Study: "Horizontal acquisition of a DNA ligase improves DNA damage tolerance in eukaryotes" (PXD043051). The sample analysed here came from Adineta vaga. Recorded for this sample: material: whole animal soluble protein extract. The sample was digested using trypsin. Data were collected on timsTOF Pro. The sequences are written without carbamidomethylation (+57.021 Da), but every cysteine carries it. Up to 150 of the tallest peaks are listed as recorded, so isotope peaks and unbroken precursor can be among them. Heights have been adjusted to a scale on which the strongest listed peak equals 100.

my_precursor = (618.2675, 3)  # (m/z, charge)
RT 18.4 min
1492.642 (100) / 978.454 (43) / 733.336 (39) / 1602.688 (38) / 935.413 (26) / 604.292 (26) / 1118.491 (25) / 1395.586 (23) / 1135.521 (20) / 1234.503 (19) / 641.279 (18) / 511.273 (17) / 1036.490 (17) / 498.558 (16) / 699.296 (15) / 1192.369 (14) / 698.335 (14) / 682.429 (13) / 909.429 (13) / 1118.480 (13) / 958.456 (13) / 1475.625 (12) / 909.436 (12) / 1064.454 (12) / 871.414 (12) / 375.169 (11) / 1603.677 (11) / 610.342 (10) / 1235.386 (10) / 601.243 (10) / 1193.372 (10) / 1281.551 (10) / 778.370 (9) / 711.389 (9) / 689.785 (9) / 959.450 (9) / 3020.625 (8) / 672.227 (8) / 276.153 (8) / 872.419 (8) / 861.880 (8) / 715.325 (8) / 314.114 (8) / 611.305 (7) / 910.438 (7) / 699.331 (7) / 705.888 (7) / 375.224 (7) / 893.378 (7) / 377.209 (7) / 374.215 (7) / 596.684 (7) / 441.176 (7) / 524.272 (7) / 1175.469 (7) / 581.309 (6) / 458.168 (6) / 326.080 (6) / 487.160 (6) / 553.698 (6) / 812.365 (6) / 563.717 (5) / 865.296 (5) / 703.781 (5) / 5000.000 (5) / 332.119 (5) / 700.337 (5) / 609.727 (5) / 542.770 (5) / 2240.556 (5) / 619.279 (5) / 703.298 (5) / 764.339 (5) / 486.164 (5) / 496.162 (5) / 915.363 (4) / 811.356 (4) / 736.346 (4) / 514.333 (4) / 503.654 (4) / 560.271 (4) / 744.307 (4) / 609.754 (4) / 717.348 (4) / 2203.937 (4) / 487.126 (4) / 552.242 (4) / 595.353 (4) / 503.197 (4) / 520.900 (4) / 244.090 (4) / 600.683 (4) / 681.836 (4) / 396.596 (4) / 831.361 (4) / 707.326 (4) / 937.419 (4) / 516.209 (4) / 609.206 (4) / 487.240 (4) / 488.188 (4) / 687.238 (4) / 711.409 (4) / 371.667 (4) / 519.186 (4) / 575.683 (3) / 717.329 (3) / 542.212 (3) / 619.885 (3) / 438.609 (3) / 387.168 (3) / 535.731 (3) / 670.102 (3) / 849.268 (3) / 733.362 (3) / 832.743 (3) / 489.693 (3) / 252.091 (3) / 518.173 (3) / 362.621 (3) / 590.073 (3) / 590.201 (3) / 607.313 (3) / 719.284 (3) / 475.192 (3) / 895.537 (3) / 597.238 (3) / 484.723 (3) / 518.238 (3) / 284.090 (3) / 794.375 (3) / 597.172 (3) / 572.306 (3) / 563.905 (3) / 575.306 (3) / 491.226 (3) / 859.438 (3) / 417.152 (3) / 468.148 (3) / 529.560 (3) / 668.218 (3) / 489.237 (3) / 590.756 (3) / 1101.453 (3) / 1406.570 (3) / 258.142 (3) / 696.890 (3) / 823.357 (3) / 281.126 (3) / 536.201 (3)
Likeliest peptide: MTQPNYCSCTVHQAR
Estimated confidence: high, 99%
Alternative assignments: -
Mods: only the fixed ones
Calculated monoisotopic mass: 1851.7815 Da
Bond coverage: 10 of 14
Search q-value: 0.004
Measured neutral mass: 1851.781 Da
Annotated peaks:
| m/z | ion |
|---|---|
| 374.215 | y3 |
| 375.169 | internal PNY |
| 441.176 | b4-NH3 |
| 511.273 | y4 |
| 610.342 | y5 |
| 641.279 | y10^2+ |
| 689.785 | y11-NH3^2+ |
| 711.389 | y6 |
| 871.414 | y7 |
| 872.419 | y7 M+1 |
| 958.456 | y8 |
| 1101.453 | y9-NH3 |
| 1118.480 | y9 |
| 1281.551 | y10 |
| 1395.586 | y11 |
| 1475.625 | y12-NH3 |
| 1492.642 | y12 |
| 1602.688 | y13-H2O |